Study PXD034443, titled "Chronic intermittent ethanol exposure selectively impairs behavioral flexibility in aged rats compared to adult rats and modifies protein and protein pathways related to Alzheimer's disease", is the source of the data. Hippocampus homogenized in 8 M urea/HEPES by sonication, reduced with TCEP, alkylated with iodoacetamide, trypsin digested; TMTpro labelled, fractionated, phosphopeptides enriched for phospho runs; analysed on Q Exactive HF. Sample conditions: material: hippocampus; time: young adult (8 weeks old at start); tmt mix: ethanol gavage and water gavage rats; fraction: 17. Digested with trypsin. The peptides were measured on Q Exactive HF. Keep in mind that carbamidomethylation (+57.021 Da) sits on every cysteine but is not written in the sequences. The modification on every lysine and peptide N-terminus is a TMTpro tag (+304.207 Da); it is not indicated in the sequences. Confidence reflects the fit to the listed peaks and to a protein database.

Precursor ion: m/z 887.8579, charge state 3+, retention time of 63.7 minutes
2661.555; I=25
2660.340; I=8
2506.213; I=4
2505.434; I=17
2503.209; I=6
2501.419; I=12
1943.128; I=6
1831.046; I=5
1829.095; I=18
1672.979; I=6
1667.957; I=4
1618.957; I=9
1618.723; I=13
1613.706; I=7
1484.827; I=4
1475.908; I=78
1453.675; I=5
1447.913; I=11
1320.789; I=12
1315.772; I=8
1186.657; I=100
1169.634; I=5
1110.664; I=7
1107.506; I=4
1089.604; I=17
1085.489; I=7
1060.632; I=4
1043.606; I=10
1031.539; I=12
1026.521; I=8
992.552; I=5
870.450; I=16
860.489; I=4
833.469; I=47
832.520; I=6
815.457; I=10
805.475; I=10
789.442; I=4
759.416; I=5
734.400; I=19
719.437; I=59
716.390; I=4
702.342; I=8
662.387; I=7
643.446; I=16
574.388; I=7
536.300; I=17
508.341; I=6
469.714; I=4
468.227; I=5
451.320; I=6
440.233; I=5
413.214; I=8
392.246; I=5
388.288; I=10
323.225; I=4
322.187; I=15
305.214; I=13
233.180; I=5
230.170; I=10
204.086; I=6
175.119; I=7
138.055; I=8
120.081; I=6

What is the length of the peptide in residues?
Its length is 17 residues.

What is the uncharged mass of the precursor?
Multiplying (m/z − 1.00728) by 3 gives a neutral mass of 2660.552 Da.

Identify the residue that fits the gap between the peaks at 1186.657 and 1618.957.
The residue matching the gap of 432.300 is lysine (K) with a TMTpro tag, residue mass 432.302.

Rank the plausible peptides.
SGSPTVPIKPPCIPNGK [high, 99%]

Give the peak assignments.
451.320: y1 | 508.341: y2 | 719.437: y4 | 832.520: y5 | 992.552: y6 | 1089.604: y7 | 1186.657: y8 | 1618.957: y9 | 1829.095: y11 | 392.246: b1 | 536.300: b3 | 734.400: b5 | 833.469: b6 | 1043.606: b8 | 1475.908: b9 | 1943.128: b13 | 1169.634: y8-NH3 | 716.390: b5-H2O | 815.457: b6-H2O | 805.475: a6 | 1447.913: a9 | 2661.555: parent | 468.227: internal PPCI | 643.446: internal PIK | 305.214: intact tag

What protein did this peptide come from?
Calcium/calmodulin-dependent protein kinase type II subunit delta (Camk2d, P15791), residues 504 to 520.